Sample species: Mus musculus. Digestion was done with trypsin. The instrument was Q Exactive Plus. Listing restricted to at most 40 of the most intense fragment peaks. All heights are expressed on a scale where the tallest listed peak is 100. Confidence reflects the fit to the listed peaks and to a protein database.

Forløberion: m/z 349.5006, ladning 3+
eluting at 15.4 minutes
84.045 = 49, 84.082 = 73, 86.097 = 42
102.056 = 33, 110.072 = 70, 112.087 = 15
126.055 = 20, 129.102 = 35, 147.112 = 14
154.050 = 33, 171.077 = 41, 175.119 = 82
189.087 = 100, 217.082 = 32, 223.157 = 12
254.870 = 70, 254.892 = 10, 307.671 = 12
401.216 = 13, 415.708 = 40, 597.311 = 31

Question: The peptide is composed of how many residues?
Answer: The peptide has 9 residues.

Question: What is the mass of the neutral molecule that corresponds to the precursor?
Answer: From (m/z − 1.00728) × 3 we get 1045.480 Da.

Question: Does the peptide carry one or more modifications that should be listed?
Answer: No.

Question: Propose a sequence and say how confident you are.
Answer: SESEGRPER
Estimated probability: 99%

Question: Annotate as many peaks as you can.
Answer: {"175.119": "y1", "401.216": "y3", "307.671": "y5^2+", "415.708": "y7^2+", "217.082": "b2", "597.311": "y5-NH3", "189.087": "a2", "84.045": "imm(E-H2O)", "102.056": "imm(E)", "112.087": "imm(R-NH3)"}

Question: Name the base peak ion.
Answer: You are looking at a2 at m/z 189.087, which corresponds to the first 2 residues (SE), charge 1+, minus CO.

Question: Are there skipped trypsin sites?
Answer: Missed sites: 0.

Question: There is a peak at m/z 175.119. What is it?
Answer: m/z 175.119 is y1: the last residue (R), charge 1+.

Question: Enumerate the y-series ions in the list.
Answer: y1, y3, y5 and y7.